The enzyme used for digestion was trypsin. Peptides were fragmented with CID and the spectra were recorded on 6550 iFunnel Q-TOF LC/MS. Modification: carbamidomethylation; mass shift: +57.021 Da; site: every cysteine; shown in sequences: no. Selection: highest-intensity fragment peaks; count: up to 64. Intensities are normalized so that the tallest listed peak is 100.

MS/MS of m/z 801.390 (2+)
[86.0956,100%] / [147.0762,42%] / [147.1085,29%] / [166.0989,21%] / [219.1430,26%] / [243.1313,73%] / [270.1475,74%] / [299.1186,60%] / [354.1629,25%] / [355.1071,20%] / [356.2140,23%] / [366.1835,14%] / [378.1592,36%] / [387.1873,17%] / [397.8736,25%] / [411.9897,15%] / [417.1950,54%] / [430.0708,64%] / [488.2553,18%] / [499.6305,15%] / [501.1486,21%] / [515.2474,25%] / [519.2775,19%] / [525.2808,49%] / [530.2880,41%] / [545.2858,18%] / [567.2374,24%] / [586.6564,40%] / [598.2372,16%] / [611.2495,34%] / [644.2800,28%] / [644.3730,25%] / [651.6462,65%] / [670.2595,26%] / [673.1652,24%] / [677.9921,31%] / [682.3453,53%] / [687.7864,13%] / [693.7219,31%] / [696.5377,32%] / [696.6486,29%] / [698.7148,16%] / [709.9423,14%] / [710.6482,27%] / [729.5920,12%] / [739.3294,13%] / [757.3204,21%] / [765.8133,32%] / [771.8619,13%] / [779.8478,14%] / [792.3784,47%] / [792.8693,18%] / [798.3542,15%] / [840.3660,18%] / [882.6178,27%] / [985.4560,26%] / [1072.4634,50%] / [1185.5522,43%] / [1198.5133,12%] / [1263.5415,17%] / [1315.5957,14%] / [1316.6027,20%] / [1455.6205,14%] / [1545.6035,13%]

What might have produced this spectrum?
SSIELSTSDYDKEK
Chance of being right: 0.90

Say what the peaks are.
519.2775 y4; 682.3453 y5; 985.4560 y8; 1072.4634 y9; 1185.5522 y10; 417.1950 b4; 530.2880 b5; 1198.5133 b11; 1455.6205 b13; 270.1475 b3-H2O; 147.0762 a2; 792.3784 precursor-H2O^2; 792.8693 precursor-NH3^2; 86.0956 Imm-L/I